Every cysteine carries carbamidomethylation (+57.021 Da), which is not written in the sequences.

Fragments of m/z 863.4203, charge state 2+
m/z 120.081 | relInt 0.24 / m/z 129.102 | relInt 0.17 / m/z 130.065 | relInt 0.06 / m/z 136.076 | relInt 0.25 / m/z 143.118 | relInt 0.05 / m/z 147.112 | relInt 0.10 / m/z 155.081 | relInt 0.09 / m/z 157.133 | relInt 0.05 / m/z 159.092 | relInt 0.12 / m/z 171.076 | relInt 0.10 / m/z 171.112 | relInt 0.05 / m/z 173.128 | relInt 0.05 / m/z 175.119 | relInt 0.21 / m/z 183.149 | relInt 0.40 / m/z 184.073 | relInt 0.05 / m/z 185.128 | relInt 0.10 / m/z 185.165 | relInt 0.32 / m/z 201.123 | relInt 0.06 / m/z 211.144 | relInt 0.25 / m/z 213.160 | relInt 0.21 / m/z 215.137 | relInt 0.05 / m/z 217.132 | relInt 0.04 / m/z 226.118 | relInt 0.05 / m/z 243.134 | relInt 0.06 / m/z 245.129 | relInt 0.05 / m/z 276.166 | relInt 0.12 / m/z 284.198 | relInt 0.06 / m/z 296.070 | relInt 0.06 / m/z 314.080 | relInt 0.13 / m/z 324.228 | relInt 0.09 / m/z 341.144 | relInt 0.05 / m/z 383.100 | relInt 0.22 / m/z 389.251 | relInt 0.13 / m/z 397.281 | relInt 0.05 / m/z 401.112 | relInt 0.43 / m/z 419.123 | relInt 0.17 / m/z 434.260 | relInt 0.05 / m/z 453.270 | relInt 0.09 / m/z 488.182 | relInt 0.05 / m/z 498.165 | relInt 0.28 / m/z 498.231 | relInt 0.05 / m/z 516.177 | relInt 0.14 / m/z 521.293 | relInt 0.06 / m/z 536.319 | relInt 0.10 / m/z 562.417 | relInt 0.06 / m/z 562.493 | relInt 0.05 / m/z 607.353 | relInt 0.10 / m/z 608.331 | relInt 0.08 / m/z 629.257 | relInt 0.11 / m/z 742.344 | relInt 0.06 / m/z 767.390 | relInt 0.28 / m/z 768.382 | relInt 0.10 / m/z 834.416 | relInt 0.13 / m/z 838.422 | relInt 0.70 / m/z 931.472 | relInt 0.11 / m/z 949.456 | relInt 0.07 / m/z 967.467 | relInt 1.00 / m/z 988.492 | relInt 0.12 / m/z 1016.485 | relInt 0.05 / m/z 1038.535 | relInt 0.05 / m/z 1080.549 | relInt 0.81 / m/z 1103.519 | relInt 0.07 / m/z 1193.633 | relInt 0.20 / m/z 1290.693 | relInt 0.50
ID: CSTSPLLEACAFLTR 99%
Monoisotopic mass: 1724.8226 Da; Matched intensity: 53%; Cleavages seen: 11 of 14; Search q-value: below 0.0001
Labelled peaks:
y8	967.467
y9	1080.549
y7	838.422
y11	1290.693
PL-CO internal	183.149
y6	767.390
PL internal	211.144
imm F	120.081
y1	175.119
y10	1193.633
y3	389.251
y2	276.166
y4	536.319
y5	607.353
PLLE internal	453.270
PLL internal	324.228
y8-H2O	949.456
LE internal	243.134
LT internal	215.137

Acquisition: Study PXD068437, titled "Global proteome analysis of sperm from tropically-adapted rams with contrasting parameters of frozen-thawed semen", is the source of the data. Taxon: Ovis aries. Label-free shotgun proteomics of sperm from tropically adapted hair rams classified as high or low semen freezability based on the loss of post-thaw motility. Each ram contributed two pooled sperm samples, from odd- and even-numbered collection days, each run in technical duplicate. The aim was to find proteins linked to sperm cryotolerance. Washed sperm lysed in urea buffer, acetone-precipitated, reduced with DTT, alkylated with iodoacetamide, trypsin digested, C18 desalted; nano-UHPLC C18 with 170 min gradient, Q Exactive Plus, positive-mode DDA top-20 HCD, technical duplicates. Experimental condition: strain: hair sheep. Protease: trypsin. Run on Q Exactive Plus.